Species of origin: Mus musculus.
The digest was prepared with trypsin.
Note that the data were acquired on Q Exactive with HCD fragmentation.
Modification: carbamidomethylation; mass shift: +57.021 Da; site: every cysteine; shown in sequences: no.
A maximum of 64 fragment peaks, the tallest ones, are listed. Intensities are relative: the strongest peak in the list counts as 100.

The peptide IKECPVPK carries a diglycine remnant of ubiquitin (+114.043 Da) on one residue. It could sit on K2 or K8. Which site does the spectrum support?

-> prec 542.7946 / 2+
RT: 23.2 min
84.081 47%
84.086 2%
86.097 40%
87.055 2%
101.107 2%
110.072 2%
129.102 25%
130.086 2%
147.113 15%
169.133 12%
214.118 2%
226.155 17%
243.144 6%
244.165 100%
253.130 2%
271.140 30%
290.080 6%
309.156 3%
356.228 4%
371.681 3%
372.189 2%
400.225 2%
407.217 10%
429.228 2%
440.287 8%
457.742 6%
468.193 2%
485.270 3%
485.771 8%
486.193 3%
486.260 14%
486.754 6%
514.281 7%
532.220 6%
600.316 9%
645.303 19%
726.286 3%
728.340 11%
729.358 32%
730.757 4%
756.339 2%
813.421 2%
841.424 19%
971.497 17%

The site is K2, that is, IK(+114.04)ECPVPK. Judged by y2+ at 244.165, b4+ at 645.303 and y6+ at 729.358, the fit is to K2 and not to K8.

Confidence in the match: 99%
Explained peaks: 84.08 [Imm-K-NH3], 86.10 [Imm-L/I], 101.11 [Imm-K], 129.10 [y1-H2O+], 130.09 [y1-NH3+], 147.11 [y1+], 226.16 [y2-H2O+], 244.17 [y2+], 290.08 [EC internal], 356.23 [b2+], 371.68 [b5++], 372.19 [K(+114.04)E internal], 440.29 [y4+], 485.27 [b3+], 532.22 [K(+114.04)EC internal], 600.32 [y5+], 645.30 [b4+], 729.36 [y6+], 841.42 [b6+], 971.50 [y7+]